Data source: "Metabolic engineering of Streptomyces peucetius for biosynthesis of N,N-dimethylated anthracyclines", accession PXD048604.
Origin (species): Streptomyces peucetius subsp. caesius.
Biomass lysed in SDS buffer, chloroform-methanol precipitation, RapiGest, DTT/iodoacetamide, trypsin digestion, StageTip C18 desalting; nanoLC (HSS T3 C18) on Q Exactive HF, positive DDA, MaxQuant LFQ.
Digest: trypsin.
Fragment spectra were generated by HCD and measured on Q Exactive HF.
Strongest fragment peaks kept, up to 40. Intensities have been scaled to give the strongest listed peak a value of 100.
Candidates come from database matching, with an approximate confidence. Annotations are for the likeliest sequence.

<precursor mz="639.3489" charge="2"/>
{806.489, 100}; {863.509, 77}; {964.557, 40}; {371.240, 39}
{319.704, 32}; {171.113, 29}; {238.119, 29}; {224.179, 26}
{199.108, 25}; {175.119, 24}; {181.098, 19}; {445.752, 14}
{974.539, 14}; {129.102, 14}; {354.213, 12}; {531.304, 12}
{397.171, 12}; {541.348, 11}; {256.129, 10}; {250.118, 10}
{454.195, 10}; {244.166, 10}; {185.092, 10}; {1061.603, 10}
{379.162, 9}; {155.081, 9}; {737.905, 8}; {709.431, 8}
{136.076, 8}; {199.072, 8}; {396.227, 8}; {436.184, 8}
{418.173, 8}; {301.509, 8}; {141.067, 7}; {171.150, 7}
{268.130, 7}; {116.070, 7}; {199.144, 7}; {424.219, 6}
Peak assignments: 175.119 y1, 371.240 y3, 541.348 y5, 319.704 y6^2, 709.431 y7, 806.489 y8, 863.509 y9, 964.557 y10, 1061.603 y11, 531.304 y11^2, 354.213 y3-NH3, 199.072 b2-H2O, 397.171 b4-H2O, 454.195 b5-H2O, 155.081 int(GP), 171.113 int(GL), 181.098 int(PT-H2O), 185.092 int(SP), 199.108 int(PT), 238.119 int(PTG-H2O), 256.129 int(PTG), 424.219 int(PTGPA)
Peptide call: [Acetyl]-SSPTGPAPGLPVR, probability 0.99
Modifications: acetylation on the N-terminus; Chemical formula: C56H92N16O18; Theoretical neutral mass: 1276.6776 Da; Mass error: +4.5 ppm; Backbone bonds with an ion: 9 of 12; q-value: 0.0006; Observed mass: 1276.683 Da